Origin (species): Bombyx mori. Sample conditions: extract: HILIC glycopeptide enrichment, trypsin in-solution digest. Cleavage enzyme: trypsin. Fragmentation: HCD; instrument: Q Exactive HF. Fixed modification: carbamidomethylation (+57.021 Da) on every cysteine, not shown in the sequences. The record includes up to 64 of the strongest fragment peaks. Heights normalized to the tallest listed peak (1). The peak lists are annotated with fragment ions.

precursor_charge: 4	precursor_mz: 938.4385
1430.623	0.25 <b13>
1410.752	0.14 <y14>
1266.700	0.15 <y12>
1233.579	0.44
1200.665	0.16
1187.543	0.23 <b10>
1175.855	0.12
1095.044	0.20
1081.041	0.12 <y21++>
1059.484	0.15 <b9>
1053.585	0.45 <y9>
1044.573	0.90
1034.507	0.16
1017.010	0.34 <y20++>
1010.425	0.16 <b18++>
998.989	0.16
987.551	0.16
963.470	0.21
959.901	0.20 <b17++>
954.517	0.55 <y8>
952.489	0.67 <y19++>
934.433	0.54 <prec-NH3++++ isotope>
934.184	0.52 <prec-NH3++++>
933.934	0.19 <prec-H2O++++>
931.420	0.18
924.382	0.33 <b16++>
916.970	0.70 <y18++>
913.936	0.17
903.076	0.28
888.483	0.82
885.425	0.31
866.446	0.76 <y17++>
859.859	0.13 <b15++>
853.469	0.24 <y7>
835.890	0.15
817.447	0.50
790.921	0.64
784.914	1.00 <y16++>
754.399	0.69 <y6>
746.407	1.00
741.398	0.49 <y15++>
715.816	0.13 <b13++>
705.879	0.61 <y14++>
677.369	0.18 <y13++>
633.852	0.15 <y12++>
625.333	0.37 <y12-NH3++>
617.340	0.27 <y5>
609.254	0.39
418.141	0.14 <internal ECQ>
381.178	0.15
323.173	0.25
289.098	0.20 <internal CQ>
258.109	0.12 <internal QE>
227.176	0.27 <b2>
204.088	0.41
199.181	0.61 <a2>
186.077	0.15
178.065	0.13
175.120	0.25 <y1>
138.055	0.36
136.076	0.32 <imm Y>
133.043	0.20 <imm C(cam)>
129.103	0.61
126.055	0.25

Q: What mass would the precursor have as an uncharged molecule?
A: With 1.00728 as the proton mass, (m/z − 1.00728) × 4 = 3749.725 Da.

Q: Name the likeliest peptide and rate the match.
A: LIESYHSDNQGGECQEATYSAGSGGVVTVHNTQVR
Certainty: firm
Lower-ranked matches: -

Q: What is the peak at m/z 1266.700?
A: m/z 1266.700 is labelled y12, which refers to the last 12 residues (GGVVTVHNTQVR), charge 1+.

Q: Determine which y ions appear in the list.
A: y1, y5, y6, y7, y8, y9, y12, y13, y14, y15, y16, y17, y18, y19, y20 and y21.

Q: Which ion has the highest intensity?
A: Assignment for m/z 784.914: y16++, i.e. the last 16 residues (SAGSGGVVTVHNTQVR), charge 2+.

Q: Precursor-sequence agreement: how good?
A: Expected m/z 938.4317; deviation +7.3 ppm.